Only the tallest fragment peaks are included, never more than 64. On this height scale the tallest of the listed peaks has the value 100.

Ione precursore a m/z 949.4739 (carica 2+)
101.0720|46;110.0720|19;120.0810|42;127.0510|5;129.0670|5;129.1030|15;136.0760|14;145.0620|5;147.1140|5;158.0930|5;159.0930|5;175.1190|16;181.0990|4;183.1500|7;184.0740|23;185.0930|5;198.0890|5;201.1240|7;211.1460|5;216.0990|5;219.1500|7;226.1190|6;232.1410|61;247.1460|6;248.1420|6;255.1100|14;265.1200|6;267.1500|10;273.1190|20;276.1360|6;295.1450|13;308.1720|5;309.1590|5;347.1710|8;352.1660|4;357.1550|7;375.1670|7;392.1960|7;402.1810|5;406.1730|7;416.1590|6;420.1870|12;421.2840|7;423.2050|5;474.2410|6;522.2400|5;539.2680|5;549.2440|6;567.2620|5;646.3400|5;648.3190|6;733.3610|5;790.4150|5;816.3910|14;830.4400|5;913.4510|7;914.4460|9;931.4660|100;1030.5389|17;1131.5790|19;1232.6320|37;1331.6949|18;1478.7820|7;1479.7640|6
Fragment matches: y1 +R = 175.12; y2 +G = 232.14; y3 +D = 347.17; y5 +WL = 646.34; y6 +S = 733.36; y8 +PT = 931.47; y9 +V = 1030.54; y10 +T = 1131.58; y11 +T = 1232.63; y12 +V = 1331.69; y13 +F = 1478.78; b2 +GS = 145.06; b3 +Q = 273.12; b4 +F = 420.19; b5 +F = 567.26; y1-NH3 = 158.09; y7-H2O = 816.39; y8-H2O = 913.45; y8-NH3 = 914.45; b2-H2O = 127.05; b3-H2O = 255.11; b4-H2O = 402.18; b5-H2O = 549.24; b6-H2O = 648.32; a4 = 392.20; int(SQ-H2O) = 198.09; int(VT) = 201.12; int(SQ) = 216.10; int(FV-CO) = 219.15; int(FV) = 247.15; int(QF-CO) = 248.14; int(FF-CO) = 267.15; int(QF) = 276.14; int(FF) = 295.15; int(TSW-H2O) = 357.16; int(TSW) = 375.17; int(QFF) = 423.21; immonium Q = 101.07; immonium F = 120.08; immonium W = 159.09
Peptide call: GSQFFVTTVPTSWLDGR (very high)
Elemental formula: C87H128N22O26; Precursor error: -2.0 ppm; Matched intensity: 76%; Protein match: Peptidyl-prolyl cis-trans isomerase, mitochondrial (csr-1, P10255); Position in protein: 164-180; Observed mass: 1896.933 Da; Order taken from the database: G1-S2, P10-T11, W13-L14

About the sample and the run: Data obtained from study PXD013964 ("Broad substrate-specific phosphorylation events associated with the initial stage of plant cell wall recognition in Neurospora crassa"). Sample: Neurospora crassa. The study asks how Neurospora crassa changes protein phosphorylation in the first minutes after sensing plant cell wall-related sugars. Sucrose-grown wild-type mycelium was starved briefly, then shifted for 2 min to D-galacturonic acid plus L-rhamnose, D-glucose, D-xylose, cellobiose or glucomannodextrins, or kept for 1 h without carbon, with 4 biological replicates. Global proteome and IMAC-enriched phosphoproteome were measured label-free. Sample details: strain: FGSC 2489; genotype: wild type; medium: Vogel's salts, pre-grown on 2% sucrose; treatment: D-xylose; dose: 2 mM; time: 2 minute. The digest was prepared with trypsin. Measurements were performed with Q Exactive as the instrument.